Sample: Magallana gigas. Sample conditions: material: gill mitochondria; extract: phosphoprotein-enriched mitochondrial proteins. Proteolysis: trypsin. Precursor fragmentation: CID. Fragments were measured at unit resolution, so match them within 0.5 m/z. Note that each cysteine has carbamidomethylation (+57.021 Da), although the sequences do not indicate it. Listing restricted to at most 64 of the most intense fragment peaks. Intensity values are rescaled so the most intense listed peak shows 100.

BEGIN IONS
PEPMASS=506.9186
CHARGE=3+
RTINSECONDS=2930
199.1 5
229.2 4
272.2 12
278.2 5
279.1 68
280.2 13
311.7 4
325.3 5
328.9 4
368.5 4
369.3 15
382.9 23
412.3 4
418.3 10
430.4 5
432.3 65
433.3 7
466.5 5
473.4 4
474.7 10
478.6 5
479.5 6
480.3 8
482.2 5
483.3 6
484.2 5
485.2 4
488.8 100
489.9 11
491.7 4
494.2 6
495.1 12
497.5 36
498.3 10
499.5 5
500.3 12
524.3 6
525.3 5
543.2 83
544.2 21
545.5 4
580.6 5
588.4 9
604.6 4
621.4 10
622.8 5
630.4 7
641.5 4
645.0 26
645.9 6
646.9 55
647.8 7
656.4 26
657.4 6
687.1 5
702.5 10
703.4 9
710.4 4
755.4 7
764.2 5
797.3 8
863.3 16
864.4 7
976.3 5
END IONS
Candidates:
  VHHDCDVIPDAIK	99%
Mods: only the fixed ones
Formula: C65H103N19O21S
Calculated mass: 1517.7297 Da
Bonds covered: 5 of 12
What each peak is: 488.8 = b8^2, 543.2 = y5, 432.3 = b7^2, 656.4 = y6, 382.9 = b6^2, 544.2 = y5+i, 863.3 = b7, 369.3 = y7-18^2, 272.2 = y5^2, 621.4 = b11-18^2, 755.4 = y7, 630.4 = b11^2, 864.4 = b7+i, 657.4 = y6+i, 976.3 = b8, 764.2 = b6, 710.4 = y12^2